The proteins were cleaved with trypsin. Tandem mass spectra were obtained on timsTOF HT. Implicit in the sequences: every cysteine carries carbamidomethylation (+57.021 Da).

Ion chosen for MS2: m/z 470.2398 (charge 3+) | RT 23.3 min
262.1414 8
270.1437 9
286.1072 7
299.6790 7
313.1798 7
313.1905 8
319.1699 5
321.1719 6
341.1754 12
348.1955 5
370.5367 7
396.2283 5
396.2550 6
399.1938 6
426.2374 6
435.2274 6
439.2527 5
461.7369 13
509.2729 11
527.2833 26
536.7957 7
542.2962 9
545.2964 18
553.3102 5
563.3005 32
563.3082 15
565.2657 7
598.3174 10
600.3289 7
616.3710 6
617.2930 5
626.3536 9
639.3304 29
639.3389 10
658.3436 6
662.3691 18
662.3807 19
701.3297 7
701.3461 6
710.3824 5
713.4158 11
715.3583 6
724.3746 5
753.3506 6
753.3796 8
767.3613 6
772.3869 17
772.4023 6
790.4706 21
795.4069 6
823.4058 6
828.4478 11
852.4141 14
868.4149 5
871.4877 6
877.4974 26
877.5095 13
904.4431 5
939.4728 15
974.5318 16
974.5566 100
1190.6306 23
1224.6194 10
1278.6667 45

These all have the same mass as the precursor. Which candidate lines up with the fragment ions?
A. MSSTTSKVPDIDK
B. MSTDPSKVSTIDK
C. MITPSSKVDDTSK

It is B, MSTDPSKVSTIDK. Matches among the b and y ions: 3 for A, 10 for B and 2 for C.

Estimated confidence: very strong
Fragment ions: 262.1414: y2 | 439.2527: y8²⁺ | 545.2964: y10²⁺ | 563.3005: y5 | 639.3304: y12²⁺ | 662.3691: y6 | 790.4706: y7 | 877.4974: y8 | 974.5566: y9 | 1190.6306: y11